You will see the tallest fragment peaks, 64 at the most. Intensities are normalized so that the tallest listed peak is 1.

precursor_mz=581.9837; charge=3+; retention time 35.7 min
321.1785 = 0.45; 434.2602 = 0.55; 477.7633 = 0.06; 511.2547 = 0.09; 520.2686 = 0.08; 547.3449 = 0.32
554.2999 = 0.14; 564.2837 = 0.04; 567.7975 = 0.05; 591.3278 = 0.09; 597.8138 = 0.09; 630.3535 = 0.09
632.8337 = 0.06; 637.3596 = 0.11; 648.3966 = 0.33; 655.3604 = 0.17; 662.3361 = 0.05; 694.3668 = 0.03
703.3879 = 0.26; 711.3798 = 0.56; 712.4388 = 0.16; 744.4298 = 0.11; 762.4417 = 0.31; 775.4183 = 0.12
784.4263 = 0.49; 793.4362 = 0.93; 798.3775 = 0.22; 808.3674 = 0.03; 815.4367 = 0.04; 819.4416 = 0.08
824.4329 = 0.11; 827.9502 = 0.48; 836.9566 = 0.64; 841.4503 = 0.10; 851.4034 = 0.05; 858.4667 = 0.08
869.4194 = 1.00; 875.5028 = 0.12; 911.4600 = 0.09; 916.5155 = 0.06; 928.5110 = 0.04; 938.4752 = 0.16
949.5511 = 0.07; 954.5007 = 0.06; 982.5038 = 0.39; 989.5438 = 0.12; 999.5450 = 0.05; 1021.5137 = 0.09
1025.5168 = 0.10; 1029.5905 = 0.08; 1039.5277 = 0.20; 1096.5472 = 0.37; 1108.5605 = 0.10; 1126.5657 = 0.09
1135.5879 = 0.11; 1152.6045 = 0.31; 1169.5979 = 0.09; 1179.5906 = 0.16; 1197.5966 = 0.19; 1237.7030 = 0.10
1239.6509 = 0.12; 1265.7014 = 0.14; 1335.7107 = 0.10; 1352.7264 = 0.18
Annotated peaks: 321.1785 y3, 434.2602 y4, 547.3449 y5, 648.3966 y6, 762.4417 y7, 655.3604 y11 2+, 793.4362 y13 2+, 836.9566 y14 2+, 591.3278 b5, 869.4194 b7, 982.5038 b8, 1096.5472 b9, 1197.5966 b10, 744.4298 y7-H2O, 784.4263 y13-H2O 2+, 827.9502 y14-H2O 2+, 851.4034 b7-H2O, 1179.5906 b10-H2O, 1169.5979 a10
Proposed peptide: ASYLRYDLNTIISSK, almost certain, 99%
Modifications: none
Molecular formula: C78H126N20O25
Monoisotopic mass: 1742.9203 Da
Share of listed intensity explained: 58%
Cleavages seen: 10 of 14
Observed mass: 1742.929 Da
Order not fixed by the main ion series: Y3-L4, Y6-D7, S13-K15

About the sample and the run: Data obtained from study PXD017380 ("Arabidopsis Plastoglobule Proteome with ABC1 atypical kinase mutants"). Sample: Arabidopsis thaliana. Sample details: strain: Col-0; time: 2.5 weeks growth; medium: soil, 16 hour photoperiod. Protease used: trypsin. Instrument for these spectra: Q Exactive.